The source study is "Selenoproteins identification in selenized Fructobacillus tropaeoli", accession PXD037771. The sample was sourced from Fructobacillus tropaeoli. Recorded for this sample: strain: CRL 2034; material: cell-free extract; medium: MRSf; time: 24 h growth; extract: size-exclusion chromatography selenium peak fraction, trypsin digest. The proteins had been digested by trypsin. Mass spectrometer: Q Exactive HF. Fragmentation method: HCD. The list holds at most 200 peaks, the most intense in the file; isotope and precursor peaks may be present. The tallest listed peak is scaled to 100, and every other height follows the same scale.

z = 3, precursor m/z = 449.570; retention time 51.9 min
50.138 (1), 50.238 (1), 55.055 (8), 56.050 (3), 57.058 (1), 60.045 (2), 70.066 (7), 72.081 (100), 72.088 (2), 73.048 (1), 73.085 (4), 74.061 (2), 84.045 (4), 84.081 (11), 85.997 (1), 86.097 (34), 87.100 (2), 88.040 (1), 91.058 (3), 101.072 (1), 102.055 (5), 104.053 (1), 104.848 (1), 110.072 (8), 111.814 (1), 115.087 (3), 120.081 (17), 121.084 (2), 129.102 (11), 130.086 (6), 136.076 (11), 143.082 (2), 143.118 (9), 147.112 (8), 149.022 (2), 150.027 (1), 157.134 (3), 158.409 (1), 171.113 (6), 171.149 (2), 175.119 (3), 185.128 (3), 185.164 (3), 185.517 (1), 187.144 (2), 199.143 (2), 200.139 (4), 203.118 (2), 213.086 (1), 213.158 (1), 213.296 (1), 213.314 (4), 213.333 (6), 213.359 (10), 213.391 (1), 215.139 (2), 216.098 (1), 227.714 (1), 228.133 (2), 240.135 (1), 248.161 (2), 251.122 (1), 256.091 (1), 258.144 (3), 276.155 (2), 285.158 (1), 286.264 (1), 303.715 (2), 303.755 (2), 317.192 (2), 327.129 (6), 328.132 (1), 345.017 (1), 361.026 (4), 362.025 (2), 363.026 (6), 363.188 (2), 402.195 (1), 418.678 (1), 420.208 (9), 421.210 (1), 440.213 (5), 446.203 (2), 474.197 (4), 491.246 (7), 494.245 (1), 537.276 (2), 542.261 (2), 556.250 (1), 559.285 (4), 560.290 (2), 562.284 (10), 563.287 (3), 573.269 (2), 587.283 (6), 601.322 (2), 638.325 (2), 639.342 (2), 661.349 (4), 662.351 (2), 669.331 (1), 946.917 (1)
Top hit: LPDNFVVAAGSEK (confident, 99%)
Calculated monoisotopic mass: 1345.6878 Da
Matched intensity: 69%
Bonds covered: 9 of 12
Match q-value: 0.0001
From protein: GMP synthase [glutamine-hydrolyzing] (guaA, A0ABN9YSB5)
Location: 141-153
Species: Fructobacillus tropaeoli
Fragment ions: [(60.045, "imm(S)"), (70.066, "imm(P)"), (72.081, "imm(V)"), (73.085, "imm(V) isotope"), (74.061, "y1++"), (84.045, "imm(E-H2O)"), (84.081, "imm(K-NH3)"), (86.097, "imm(L/I)"), (87.100, "imm(L/I) isotope"), (88.040, "imm(D)"), (102.055, "imm(E)"), (115.087, "AA-CO internal"), (120.081, "imm(F)"), (121.084, "imm(F) isotope"), (129.102, "y1-H2O"), (130.086, "y1-NH3"), (143.082, "AA internal"), (143.118, "VA-CO internal"), (147.112, "y1"), (171.113, "VA internal"), (171.149, "VV-CO internal"), (199.143, "VV internal"), (213.086, "PD internal"), (216.098, "AGS internal"), (258.144, "y2-H2O"), (276.155, "y2"), (327.129, "PDN internal"), (328.132, "PDN internal isotope"), (363.188, "y3"), (402.195, "y4-H2O"), (420.208, "y4"), (421.210, "y4 isotope"), (440.213, "b4"), (474.197, "PDNF internal"), (491.246, "y5"), (559.285, "a5"), (560.290, "a5 isotope"), (562.284, "y6"), (563.287, "y6 isotope"), (573.269, "PDNFV internal"), (587.283, "b5"), (661.349, "y7"), (662.351, "y7 isotope"), (669.331, "b6-NH3")]